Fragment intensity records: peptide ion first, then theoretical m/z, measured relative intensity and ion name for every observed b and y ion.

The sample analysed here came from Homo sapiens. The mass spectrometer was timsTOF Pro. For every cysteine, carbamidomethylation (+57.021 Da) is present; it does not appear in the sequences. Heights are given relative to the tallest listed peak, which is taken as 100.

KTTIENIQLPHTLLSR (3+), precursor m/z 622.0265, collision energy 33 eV
(363.716 56.4) = y6²⁺
(400.729 81.4) = b7²⁺
(412.243 83.3) = y7²⁺
(444.282 16.0) = b4
(468.785 64.1) = y8²⁺
(488.319 45.5) = y4
(573.324 32.1) = b5
(589.356 78.2) = y10²⁺
(589.367 19.2) = y5
(638.356 51.9) = b11²⁺
(646.378 59.0) = y11²⁺
(687.367 76.3) = b6
(710.899 49.4) = y12²⁺
(726.426 48.1) = y6
(800.451 100.0) = b7
(817.965 65.4) = y14²⁺
(823.478 79.5) = y7
(928.510 61.5) = b8
(936.562 43.6) = y8
(1041.594 26.9) = b9
(1064.621 45.5) = y9
(1177.705 42.3) = y10

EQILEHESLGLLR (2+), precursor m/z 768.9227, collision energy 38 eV
(371.193 87.4) = b3
(458.309 57.3) = y4
(613.319 51.8) = b5
(658.425 56.6) = y6
(787.467 100.0) = y7
(879.421 65.0) = b7
(924.526 32.2) = y8
(1053.569 62.9) = y9
(1166.653 19.6) = y10
(1249.642 54.5) = b11
(1279.737 14.7) = y11

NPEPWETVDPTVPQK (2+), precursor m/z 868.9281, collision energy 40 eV
(212.103 9.2) = b2
(275.171 4.9) = y2
(341.146 42.3) = b3
(372.224 100.0) = y3
(438.198 9.4) = b4
(471.293 12.9) = y4
(572.340 4.5) = y5
(624.278 7.2) = b5
(669.393 77.7) = y6
(753.320 4.1) = b6
(784.420 40.5) = y7
(854.368 13.6) = b7
(883.488 13.9) = y8
(953.436 9.4) = b8
(984.536 13.0) = y9
(1068.463 13.4) = b9
(1113.579 11.8) = y10
(1165.516 1.5) = b10
(1266.564 5.9) = b11
(1299.658 10.9) = y11
(1365.632 9.8) = b12
(1396.711 30.2) = y12
(1525.753 3.0) = y13

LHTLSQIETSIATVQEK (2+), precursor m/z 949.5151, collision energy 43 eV
(251.150 42.8) = b2
(352.198 72.2) = b3
(675.367 45.1) = y6
(680.373 15.0) = b6
(793.457 100.0) = b7
(875.483 30.1) = y8
(922.499 57.1) = b8
(1023.547 42.8) = b9
(1218.658 51.9) = y11
(1294.700 63.9) = b12

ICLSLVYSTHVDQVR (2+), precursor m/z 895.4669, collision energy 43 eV
(274.122 19.4) = b2
(517.273 100.0) = y4
(616.341 65.6) = y5
(686.391 87.1) = b6
(941.480 82.8) = y8
(1104.543 91.4) = y9
(1203.612 45.2) = y10
(1516.812 49.5) = y13